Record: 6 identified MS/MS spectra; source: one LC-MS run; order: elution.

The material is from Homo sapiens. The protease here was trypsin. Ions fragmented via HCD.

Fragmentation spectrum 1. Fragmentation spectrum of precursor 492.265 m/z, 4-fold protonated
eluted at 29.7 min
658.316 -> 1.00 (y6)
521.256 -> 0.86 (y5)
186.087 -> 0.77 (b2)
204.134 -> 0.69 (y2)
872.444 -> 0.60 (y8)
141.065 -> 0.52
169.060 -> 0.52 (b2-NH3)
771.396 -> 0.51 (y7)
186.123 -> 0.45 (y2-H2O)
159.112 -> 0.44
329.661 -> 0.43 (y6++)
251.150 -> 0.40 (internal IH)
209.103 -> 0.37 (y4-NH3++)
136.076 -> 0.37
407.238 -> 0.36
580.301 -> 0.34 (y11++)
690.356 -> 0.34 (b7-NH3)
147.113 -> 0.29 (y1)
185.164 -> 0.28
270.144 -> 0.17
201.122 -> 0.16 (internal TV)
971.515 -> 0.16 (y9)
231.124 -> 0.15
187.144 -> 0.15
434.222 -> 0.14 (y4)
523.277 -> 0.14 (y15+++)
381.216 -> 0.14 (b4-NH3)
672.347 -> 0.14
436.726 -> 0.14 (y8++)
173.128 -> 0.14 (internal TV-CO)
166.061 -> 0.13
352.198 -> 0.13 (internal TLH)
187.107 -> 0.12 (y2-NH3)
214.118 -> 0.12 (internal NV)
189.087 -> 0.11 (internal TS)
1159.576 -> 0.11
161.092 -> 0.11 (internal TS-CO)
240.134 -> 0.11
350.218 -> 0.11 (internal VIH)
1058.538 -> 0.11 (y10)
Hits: {"ANVIHATVTSVTLHSTEGK as its M+1 isotope": "good, 90%"}
Calculated monoisotopic mass: 1964.0327 Da

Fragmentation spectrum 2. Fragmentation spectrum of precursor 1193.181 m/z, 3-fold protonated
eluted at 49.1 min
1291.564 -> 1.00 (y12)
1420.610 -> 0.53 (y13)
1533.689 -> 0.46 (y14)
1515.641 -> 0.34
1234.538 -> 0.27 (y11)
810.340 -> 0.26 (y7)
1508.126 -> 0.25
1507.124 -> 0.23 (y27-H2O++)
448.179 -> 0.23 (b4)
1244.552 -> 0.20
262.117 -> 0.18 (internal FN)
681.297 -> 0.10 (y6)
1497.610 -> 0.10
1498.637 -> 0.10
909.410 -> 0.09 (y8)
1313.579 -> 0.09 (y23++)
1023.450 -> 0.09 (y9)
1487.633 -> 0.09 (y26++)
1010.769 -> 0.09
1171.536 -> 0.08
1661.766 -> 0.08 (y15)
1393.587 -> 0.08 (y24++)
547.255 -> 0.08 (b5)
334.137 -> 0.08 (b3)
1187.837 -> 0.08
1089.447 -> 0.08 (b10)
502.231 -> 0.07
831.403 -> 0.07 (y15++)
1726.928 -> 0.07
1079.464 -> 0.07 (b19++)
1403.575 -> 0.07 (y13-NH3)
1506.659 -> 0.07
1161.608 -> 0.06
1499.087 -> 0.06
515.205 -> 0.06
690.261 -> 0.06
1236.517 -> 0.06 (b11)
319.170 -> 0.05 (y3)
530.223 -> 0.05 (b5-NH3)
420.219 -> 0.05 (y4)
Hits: {"GEFNVGSTC(cam)HFSC(cam)DNGFKLEGPNNVEC(cam)TTSGR": "good, 90%"}
Calculated monoisotopic mass: 3576.5093 Da

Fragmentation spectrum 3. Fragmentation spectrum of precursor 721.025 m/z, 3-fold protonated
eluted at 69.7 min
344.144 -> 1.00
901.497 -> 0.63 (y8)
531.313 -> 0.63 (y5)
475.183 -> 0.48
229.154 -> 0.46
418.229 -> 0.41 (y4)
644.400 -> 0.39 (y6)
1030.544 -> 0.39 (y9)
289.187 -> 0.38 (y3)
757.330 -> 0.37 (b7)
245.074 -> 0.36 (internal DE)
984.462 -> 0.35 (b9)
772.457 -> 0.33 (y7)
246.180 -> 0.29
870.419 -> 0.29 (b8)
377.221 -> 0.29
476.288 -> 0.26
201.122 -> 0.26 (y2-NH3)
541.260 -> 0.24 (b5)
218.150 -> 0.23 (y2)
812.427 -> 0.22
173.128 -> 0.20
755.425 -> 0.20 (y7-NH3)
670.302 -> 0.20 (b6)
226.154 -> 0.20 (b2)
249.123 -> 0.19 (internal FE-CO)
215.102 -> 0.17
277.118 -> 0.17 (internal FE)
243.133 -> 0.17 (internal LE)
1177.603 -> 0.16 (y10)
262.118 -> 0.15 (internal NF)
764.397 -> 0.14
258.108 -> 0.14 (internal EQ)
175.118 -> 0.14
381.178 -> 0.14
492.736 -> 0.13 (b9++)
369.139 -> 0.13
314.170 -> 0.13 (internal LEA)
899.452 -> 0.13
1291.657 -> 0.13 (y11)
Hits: {"PKEADESLNFEEQILEAAK": "firm, 99%"}
Calculated monoisotopic mass: 2160.0586 Da

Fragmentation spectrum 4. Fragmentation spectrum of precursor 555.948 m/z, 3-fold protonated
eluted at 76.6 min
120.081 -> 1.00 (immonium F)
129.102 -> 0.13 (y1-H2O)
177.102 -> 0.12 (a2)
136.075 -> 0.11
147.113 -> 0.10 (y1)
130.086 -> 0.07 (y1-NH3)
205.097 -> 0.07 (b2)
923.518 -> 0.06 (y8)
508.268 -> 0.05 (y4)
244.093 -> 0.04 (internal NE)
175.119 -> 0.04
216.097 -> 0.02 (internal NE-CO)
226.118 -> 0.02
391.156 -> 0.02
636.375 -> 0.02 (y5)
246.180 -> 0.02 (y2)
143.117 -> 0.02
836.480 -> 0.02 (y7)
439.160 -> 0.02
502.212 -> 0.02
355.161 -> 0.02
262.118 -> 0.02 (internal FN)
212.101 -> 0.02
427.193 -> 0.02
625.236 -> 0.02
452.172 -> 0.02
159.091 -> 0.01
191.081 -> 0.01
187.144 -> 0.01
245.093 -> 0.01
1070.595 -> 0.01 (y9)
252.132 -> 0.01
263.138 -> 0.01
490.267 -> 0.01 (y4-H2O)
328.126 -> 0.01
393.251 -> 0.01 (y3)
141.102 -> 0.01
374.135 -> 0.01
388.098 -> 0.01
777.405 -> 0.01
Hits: {"FGFNEFSSLKDFVK as its M+1 isotope": "good, 90%"}
Calculated monoisotopic mass: 1663.8246 Da

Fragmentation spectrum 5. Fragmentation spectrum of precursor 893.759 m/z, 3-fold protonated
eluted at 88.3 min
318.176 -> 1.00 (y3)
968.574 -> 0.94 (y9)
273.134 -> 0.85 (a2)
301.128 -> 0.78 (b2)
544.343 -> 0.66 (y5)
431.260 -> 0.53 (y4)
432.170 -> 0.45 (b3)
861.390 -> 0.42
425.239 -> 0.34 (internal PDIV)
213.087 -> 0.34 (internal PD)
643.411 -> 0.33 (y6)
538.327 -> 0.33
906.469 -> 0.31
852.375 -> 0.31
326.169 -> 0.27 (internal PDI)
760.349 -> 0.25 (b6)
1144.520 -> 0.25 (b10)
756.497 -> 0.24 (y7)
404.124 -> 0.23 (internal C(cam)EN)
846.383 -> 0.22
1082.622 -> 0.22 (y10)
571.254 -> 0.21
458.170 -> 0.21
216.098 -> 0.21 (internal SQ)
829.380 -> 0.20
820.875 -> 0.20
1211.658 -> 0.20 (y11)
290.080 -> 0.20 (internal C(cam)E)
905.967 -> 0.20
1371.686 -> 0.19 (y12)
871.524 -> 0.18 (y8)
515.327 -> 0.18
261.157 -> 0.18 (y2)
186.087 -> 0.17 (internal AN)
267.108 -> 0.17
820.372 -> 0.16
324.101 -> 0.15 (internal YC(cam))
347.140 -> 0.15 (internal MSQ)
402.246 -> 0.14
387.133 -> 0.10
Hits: {"NWMSQLQANAYC(cam)ENPDIVLIGNK as its M+1 isotope": "good, 90%"}
Calculated monoisotopic mass: 2677.2629 Da

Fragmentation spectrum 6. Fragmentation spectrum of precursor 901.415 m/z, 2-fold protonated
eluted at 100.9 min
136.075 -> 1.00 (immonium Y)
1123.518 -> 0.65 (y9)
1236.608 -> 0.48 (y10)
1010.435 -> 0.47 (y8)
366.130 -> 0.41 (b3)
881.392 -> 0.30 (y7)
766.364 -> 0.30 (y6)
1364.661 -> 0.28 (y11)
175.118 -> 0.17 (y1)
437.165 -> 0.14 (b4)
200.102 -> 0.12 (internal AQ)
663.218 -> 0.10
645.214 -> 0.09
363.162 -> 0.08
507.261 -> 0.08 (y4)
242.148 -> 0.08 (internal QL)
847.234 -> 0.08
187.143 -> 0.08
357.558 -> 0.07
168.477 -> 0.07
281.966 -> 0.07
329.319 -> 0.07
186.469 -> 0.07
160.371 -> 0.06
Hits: {"SDYAQLLEDMQNAFR as its M+1 isotope": "good, 90%"}
Calculated monoisotopic mass: 1799.8148 Da